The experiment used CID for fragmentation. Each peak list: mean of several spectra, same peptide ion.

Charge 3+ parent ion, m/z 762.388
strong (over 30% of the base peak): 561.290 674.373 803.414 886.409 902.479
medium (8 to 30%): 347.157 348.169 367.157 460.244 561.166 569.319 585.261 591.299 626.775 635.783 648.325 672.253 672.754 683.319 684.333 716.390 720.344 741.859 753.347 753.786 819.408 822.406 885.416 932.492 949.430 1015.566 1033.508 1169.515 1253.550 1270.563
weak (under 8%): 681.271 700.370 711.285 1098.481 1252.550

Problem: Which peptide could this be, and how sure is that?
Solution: VIIDQDSDPDATIVEITLGDR
Estimated probability: 0.99
Other contenders: none close

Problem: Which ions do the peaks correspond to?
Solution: 902.479 (y8), 803.414 (y7), 561.290 (y5), 674.373 (y6), 886.409 (b8), 1015.566 (y9), 460.244 (y4), 347.157 (y3), 1270.563 (b12), 569.319 (b5), 1253.550 (b12-NH3), 1169.515 (b11), 1252.550 (b12-H2O), 700.370 (y13(2+)), 1098.481 (b10)

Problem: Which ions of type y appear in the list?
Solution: y3, y4, y5, y6, y7, y8, y9 and y13.